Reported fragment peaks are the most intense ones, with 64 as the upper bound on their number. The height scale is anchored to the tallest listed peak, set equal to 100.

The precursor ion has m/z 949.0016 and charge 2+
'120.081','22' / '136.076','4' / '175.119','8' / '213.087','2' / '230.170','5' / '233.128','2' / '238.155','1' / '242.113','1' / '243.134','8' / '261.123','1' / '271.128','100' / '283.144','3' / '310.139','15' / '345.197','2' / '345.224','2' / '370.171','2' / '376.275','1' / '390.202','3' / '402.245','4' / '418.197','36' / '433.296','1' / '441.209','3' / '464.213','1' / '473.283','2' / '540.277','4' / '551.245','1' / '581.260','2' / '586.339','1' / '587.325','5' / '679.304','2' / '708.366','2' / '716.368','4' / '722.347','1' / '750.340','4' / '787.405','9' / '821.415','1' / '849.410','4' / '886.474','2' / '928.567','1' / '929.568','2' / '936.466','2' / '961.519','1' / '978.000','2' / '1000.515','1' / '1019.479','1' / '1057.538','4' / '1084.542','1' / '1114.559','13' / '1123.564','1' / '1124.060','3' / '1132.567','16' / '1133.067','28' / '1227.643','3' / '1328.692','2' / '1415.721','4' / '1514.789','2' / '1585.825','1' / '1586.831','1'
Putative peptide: [+229.1629]-DLQFIDLDEASFVR [0.90]
Elemental formula: C83[13C]4H134N19[15N]O27 | Intensity explained: 11% | Measured neutral mass: 1895.989 Da
Marked peaks:
120.081 imm(F)
175.119 y1+
230.170 cleaved tag
345.197 b1+
586.339 b3+
708.366 y6+
961.519 b6+

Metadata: In terms of species, the sample is from Oceanidesulfovibrio marinus. Experimental condition: run type: fraction series; strain: CS1; material: cells. The digestion used trypsin. Instrument used: Q Exactive Plus. Fragmentation used: HCD.